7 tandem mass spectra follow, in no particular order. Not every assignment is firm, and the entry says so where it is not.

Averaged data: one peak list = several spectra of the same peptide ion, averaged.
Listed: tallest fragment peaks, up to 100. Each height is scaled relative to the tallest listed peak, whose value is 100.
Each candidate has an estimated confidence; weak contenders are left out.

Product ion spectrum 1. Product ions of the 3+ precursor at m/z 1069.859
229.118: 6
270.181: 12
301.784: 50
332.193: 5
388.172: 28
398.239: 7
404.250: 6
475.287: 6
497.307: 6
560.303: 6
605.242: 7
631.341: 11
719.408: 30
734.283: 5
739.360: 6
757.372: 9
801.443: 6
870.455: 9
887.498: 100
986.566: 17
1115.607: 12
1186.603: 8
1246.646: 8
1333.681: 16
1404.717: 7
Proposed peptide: VAVVGAMTGPVAQYGDQEFTGAEQAVADINAK, 0.60
Identified fragments: b3+ (270.18), y3+ (332.19), b6+ (497.31), y5+ (560.30), y6+ (631.34), y8+ (801.44), y12+ (1186.60)

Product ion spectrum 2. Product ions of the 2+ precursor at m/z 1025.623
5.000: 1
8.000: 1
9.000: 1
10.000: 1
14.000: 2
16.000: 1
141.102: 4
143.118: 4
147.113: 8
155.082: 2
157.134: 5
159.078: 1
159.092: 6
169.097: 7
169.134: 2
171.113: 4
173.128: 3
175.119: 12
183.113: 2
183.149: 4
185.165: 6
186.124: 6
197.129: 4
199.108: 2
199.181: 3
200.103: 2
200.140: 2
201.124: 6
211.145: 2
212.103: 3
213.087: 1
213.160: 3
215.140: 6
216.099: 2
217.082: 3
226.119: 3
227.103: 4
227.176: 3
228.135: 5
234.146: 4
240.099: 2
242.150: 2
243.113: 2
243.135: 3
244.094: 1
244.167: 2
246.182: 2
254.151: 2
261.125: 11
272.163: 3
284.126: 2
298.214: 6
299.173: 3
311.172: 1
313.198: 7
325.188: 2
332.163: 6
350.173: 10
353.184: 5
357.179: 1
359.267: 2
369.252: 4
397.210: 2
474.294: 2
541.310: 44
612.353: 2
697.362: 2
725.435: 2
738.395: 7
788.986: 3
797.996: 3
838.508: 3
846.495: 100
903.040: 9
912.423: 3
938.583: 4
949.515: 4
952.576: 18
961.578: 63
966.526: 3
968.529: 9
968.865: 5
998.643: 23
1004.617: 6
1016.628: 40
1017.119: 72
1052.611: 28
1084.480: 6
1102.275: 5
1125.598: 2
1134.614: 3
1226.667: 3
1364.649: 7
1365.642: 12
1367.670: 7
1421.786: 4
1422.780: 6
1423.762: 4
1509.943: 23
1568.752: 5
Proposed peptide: VGRIDAILVDRLAALDLVK, 0.99
Molecular formula: C92H164N26O26
Protein match: L-cystine-binding protein TcyJ (tcyJ, P0AEM9)
Position in protein: 188-206
Identified fragments: y1+ (147.11), int LV-CO (185.17), int IL-CO (199.18), int LV (213.16), int IL (227.18), y2+ (246.18), int AIL (298.21), b3+ (313.20), y3+ (359.27), int LAAL (369.25), y4+ (474.29), b5+ (541.31), b6+ (612.35), b7+ (725.44), b15++ (788.99), b8+ (838.51), b16++ (846.50), b17++ (903.04), y17-H2O++ (938.58), b18++ (952.58), y9+ (998.64), prec-H2O++ (1016.63), prec-NH3++ (1017.12), b10+ (1052.61), y14+ (1509.94)

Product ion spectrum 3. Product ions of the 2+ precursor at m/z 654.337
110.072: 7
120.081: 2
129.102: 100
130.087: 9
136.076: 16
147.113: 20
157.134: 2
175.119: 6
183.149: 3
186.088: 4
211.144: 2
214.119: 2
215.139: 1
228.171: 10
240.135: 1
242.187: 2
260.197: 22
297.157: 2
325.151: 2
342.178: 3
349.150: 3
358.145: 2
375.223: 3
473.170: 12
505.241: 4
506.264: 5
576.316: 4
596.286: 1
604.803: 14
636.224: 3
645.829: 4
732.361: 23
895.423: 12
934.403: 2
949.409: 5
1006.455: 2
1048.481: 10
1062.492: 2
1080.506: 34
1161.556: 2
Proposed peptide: VKGQYPEMDIK, 0.99
Molecular formula: C58H94N14O18S
Identified fragments: y1-H2O+ (129.10), y1-NH3+ (130.09), immonium Y (136.08), y1+ (147.11), int GQ (186.09), b2-NH3+ (211.14), b2+ (228.17), y2-H2O+ (242.19), y2+ (260.20), int GQY (349.15), int PEM (358.15), y3+ (375.22), int PEMD (473.17), y4+ (506.26), b5+ (576.32), y10-NH3++ (596.29), y10++ (604.80), prec-NH3++ (645.83), y6+ (732.36), y7+ (895.42), y8-NH3+ (1006.46), b9+ (1048.48), y9-H2O+ (1062.49), y9+ (1080.51), b10+ (1161.56)

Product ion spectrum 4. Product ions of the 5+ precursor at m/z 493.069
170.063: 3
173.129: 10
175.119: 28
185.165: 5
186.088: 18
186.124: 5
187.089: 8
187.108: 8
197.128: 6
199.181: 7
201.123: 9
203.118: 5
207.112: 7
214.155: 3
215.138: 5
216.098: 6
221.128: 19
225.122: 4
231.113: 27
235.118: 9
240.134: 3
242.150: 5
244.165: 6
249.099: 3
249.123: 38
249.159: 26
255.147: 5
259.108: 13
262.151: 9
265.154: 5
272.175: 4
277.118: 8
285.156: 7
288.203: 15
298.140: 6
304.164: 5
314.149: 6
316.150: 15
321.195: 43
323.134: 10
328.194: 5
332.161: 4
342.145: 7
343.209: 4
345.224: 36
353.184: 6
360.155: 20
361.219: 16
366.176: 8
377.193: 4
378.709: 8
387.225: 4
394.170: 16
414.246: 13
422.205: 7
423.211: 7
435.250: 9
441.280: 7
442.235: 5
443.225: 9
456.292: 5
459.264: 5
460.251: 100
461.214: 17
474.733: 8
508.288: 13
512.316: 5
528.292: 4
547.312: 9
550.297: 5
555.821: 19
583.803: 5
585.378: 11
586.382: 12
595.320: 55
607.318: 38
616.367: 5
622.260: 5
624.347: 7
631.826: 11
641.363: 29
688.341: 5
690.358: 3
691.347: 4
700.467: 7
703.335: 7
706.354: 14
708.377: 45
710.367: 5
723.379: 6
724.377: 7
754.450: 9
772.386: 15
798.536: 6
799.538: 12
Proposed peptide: VTDVLLASHENTAQIIDARPAAR, 0.99
Molecular formula: C105H177N33O35
Protein match: 3-mercaptopyruvate sulfurtransferase (sseA, P31142)
Position in protein: 157-179
Identified fragments: a2+ (173.13), y1+ (175.12), b2+ (201.12), int PAA (240.13), b3-H2O+ (298.14), b3+ (316.15), y6++ (321.20), y9+++ (328.19), y7++ (378.71), y4+ (414.25), y8++ (435.25), y10-NH3++ (547.31), y10++ (555.82), b12-H2O++ (631.83)

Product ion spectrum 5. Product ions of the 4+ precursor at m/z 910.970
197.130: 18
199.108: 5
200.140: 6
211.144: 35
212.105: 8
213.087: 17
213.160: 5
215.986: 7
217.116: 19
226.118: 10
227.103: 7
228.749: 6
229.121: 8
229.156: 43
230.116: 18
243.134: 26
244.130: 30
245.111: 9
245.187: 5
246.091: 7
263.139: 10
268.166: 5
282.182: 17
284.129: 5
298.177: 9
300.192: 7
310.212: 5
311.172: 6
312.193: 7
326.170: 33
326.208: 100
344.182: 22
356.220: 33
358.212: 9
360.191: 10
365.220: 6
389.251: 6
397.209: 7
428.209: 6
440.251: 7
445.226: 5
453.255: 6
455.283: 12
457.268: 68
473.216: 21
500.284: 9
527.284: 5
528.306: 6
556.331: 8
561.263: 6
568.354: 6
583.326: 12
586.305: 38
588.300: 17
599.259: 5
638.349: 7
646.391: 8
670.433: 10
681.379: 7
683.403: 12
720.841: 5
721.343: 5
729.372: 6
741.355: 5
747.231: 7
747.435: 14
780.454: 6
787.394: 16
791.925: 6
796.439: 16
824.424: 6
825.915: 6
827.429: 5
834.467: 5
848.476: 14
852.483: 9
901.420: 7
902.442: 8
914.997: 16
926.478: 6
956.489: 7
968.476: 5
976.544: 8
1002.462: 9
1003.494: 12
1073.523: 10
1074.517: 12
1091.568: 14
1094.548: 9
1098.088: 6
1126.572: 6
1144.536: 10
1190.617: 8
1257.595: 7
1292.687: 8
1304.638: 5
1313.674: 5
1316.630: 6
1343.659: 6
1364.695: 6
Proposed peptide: VSLITSDGIKFPQDGTLEFSDVTVDQTTGSITLR, 0.60
Identified fragments: b3-H2O+ (282.18), b3+ (300.19), y7-H2O++ (365.22), y3+ (389.25), y6+ (646.39), y7+ (747.44), y8+ (848.48), y9+ (976.54), y10+ (1091.57)

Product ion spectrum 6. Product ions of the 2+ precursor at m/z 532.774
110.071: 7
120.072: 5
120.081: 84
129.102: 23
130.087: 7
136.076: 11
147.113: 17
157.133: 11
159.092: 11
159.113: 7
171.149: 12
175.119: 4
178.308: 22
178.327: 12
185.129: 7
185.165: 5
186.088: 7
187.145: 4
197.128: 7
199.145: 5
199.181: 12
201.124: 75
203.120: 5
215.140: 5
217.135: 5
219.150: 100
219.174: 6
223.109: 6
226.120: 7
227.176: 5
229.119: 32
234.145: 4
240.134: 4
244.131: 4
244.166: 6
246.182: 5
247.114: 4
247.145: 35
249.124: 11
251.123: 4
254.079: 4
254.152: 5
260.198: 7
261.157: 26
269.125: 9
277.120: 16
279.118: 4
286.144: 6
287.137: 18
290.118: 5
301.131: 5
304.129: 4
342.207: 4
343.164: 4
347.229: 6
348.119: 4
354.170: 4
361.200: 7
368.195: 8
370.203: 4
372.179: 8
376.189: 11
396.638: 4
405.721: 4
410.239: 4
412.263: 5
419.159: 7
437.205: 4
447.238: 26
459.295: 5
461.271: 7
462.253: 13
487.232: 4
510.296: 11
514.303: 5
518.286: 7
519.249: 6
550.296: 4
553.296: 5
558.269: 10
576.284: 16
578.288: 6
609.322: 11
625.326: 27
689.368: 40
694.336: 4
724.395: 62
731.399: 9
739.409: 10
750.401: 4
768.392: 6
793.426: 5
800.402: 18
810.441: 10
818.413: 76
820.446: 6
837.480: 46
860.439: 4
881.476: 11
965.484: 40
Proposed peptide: VFELEWNK, 0.99
Molecular formula: C51H73N11O14
Protein match: Phenylalanine--tRNA ligase beta subunit (pheT, P07395)
Position in protein: 681-688
Identified fragments: immonium F (120.08), y1-H2O+ (129.10), y1-NH3+ (130.09), y1+ (147.11), immonium W (159.09), a2+ (219.15), y2-NH3+ (244.13), b2+ (247.15), y2+ (261.16), int ELE-H2O (354.17), int ELE (372.18), b3+ (376.19), y3+ (447.24), int FELE (519.25), y4-H2O+ (558.27), y4+ (576.28), y5+ (689.37), y6-H2O+ (800.40), y6+ (818.41), y7+ (965.48)

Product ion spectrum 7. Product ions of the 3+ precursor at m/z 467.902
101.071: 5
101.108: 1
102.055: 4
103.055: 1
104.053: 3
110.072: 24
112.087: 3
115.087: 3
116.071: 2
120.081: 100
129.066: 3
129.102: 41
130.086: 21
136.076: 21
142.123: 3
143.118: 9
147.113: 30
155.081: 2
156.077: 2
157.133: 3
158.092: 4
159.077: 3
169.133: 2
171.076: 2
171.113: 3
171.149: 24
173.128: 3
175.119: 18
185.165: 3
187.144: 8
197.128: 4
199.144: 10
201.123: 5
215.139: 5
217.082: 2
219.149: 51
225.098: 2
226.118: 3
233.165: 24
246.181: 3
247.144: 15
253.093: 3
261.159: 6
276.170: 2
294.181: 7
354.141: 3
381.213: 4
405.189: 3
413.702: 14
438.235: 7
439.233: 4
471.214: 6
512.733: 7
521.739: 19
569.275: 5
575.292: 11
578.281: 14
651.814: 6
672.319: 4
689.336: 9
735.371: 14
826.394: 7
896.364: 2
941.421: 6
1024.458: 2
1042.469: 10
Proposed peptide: VFITDHNHGSFK, 0.99
Molecular formula: C64H92N18O18
Protein match: Putative lipopolysaccharide biosynthesis O-acetyl transferase WbbJ (wbbJ, P37750)
Position in protein: 100-111
Identified fragments: immonium K (101.11), immonium H (110.07), immonium F (120.08), y1-H2O+ (129.10), y1-NH3+ (130.09), y1+ (147.11), int IT-CO (187.14), int IT-H2O (197.13), int IT (215.14), int TD (217.08), a2+ (219.15), int DH-CO (225.10), int FI-CO (233.17), b2+ (247.14), int DH (253.09), int FI (261.16), y2-H2O+ (276.17), y2+ (294.18), int TDH (354.14), y3+ (381.21), y7++ (413.70), y4+ (438.24), y4+ isotope (439.23), y8++ (471.21), y9-H2O++ (512.73), y9++ (521.74), y10-H2O++ (569.28), y5+ (575.29), y10++ (578.28), y11++ (651.81), y6+ (689.34), y7+ (826.39), y8+ (941.42), y9-H2O+ (1024.46), y9+ (1042.47)

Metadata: organism=Escherichia coli. Spectra were acquired by HCD fragmentation.